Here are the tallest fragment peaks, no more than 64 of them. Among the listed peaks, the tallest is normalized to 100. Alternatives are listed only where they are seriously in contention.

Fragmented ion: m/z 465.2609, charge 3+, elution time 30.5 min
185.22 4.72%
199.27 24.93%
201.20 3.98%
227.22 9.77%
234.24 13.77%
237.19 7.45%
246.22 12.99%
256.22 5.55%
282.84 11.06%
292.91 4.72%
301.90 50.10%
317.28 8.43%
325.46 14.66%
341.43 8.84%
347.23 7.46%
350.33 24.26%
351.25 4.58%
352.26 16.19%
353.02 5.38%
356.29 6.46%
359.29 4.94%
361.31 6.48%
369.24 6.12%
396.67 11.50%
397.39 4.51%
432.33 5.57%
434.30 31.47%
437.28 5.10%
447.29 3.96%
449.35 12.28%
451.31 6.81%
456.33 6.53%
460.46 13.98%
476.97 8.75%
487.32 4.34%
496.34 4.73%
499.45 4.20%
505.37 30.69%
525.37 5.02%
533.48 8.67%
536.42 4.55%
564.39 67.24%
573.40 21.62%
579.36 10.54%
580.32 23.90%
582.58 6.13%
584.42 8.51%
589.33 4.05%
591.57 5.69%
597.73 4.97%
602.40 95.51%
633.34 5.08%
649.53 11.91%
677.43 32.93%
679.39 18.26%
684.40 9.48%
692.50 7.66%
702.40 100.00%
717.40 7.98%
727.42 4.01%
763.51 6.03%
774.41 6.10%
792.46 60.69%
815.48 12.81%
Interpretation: IVHVDIDPASISK, probability 99%
Chemical formula: C62H104N16O20
Backbone bonds with an ion: 9 of 12
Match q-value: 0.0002
Measured neutral mass: 1392.761 Da
Residues the ladder does not order: I1-V2, H3-V4, S12-K13
Interpreted peaks: {"a2": 185.22, "y2": 234.24, "b5++": 282.84, "y6++": 301.90, "y3": 347.23, "b3 or y7-H2O++": 350.33, "y7++": 359.29, "b7++": 396.67, "y4": 434.30, "b4": 449.35, "y5-H2O": 487.32, "y5": 505.37, "a5": 536.42, "b5": 564.39, "y6-H2O": 584.42, "y11++": 591.57, "y6": 602.40, "b6": 677.43, "y7": 717.40, "b7": 792.46}

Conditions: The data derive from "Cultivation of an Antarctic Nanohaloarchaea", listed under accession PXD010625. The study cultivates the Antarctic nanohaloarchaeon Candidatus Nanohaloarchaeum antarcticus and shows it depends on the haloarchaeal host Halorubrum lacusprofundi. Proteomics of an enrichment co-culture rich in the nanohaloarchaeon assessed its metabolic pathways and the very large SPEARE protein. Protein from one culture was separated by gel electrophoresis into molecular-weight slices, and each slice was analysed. Experimental condition: run type: fraction series; organism: Candidatus Nanohaloarchaeum antarcticus with Halorubrum lacusprofundi (enrichment co-culture); material: cells (whole cell protein extract); extract: SDS-PAGE gel slice, in-gel trypsin digest; fraction: gel slice 52-95 kDa. Proteins were proteolysed with trypsin. Instrument: Orbitrap Fusion Lumos. Expect fragment mass errors of up to 0.5 m/z.